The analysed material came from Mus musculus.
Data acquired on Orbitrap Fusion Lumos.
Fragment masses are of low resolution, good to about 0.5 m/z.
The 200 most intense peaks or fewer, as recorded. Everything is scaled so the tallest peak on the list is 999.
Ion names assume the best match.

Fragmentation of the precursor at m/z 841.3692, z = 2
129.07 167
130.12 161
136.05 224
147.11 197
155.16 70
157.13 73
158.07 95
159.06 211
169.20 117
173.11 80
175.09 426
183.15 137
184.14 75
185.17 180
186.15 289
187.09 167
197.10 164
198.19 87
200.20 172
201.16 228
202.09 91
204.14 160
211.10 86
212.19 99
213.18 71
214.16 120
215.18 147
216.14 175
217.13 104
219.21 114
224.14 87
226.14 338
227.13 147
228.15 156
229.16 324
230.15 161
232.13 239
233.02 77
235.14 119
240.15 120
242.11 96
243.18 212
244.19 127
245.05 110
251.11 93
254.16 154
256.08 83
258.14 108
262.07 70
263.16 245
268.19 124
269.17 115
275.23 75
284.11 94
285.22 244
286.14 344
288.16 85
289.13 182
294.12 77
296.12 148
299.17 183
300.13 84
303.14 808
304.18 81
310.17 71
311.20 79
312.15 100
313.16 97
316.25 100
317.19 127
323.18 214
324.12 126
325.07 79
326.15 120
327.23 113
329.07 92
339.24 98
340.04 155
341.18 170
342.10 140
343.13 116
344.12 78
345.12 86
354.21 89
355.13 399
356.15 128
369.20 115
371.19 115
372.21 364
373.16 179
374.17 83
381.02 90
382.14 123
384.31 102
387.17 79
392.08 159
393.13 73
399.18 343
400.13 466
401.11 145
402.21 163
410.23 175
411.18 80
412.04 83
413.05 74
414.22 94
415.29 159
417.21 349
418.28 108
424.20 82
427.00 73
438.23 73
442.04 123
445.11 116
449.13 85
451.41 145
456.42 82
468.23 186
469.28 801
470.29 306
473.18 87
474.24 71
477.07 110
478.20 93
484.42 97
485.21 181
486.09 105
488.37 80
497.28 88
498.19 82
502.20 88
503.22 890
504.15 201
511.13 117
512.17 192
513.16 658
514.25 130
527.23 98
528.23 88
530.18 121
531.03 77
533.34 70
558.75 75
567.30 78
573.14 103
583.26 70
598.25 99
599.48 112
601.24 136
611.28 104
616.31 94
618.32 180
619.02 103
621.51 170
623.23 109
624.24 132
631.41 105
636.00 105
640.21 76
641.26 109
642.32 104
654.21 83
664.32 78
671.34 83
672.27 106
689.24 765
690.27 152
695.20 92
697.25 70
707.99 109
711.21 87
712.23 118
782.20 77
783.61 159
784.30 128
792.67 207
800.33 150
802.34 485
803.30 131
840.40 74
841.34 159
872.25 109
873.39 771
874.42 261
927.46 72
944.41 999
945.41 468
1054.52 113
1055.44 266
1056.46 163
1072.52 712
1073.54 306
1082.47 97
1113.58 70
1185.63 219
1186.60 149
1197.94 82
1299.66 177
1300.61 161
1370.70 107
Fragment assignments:
175.09 y1
303.14 y2
400.13 y3
873.39 y7
944.41 y8
1186.60 y10
1300.61 y11
157.13 y1-H2O
158.07 y1-NH3
286.14 y2-NH3
512.17 y4-NH3
155.16 b2-H3PO4
284.11 b3-H3PO4
640.21 b6-H3PO4
711.21 b7-H3PO4
382.14 b3 or y3-H2O
511.13 b5-H3PO4 or y4-H2O
1055.44 b10-H3PO4 or y9-H2O
401.11 y3 M+1
874.42 y7 M+1
945.41 y8 M+1
First choice: AT[+79.9663]ENLEADTKEPQR, 99%
Formula: C65H109N20O30P; Monoisotopic mass: 1680.7356 Da; Precursor error: -7.0 ppm; Share of listed intensity explained: 19%; Bonds covered: 7 of 13